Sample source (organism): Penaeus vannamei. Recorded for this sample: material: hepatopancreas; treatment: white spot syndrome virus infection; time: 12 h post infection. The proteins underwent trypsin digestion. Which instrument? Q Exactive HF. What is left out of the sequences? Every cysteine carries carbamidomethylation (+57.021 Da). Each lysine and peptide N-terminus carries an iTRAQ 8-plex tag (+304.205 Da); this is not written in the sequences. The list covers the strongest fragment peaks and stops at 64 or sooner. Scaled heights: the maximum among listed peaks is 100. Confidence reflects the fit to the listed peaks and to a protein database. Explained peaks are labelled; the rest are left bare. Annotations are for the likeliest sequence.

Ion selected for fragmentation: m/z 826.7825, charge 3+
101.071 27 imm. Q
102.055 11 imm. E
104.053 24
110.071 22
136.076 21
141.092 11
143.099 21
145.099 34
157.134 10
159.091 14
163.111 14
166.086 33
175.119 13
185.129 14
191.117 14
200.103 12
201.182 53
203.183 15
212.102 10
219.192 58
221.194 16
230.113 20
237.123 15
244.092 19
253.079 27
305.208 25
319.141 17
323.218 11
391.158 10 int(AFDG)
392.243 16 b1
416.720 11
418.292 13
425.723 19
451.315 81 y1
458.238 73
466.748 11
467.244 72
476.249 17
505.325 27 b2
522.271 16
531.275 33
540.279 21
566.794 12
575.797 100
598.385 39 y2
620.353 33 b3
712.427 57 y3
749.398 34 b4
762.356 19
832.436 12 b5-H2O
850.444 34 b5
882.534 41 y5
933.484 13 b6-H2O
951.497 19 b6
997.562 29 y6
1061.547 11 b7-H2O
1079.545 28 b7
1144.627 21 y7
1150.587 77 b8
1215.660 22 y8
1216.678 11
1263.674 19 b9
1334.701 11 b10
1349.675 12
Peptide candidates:
  SIDETTQAIAFDGINFK, confident, 99%
Molecular formula: C97[13C]14H176N26[15N]2O35 | Calculated monoisotopic mass: 2477.3263 Da | Precursor error: -0.3 ppm | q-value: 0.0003 | From protein: Splicing factor U2AF subunit (C7M84_014787, A0A423SSI1) | Taxon: Penaeus vannamei | Precursor neutral mass: 2477.326 Da | Residues the ladder does not order: G13-I14